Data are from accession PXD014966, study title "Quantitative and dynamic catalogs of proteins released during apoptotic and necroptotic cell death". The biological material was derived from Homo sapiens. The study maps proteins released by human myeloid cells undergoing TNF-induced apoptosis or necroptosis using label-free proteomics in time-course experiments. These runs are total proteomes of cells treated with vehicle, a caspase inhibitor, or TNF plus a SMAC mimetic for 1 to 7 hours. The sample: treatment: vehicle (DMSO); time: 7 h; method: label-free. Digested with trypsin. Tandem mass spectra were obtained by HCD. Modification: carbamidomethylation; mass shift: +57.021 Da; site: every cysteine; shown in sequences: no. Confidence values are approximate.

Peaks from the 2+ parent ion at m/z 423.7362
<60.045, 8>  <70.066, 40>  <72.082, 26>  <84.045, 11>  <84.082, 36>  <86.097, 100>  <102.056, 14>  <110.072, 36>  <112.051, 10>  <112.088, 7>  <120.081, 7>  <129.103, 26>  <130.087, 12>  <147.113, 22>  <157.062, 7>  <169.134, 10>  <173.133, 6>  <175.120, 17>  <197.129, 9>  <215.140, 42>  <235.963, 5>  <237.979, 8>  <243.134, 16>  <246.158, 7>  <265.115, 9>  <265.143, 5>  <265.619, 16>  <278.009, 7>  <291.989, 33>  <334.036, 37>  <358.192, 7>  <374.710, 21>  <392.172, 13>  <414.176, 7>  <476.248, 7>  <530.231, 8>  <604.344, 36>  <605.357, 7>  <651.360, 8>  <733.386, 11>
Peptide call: LESVRDK
ID confidence: 0.90
Modifications: none | Monoisotopic mass: 845.4607 Da | Mass error: -3.3 ppm | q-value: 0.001 | Taxon: Homo sapiens | Measured neutral mass: 845.458 Da | Order taken from the database: S3-D6
Labelled peaks:
86.097  L/I immonium
215.140  a2
604.344  y5
84.082  K-NH3 immonium
129.103  y1-H2O
72.082  V immonium
147.113  y1
243.134  b2
102.056  E immonium
130.087  y1-NH3
733.386  y6
84.045  E-H2O immonium
60.045  S immonium
358.192  y6-H2O^2+
112.088  R-NH3 immonium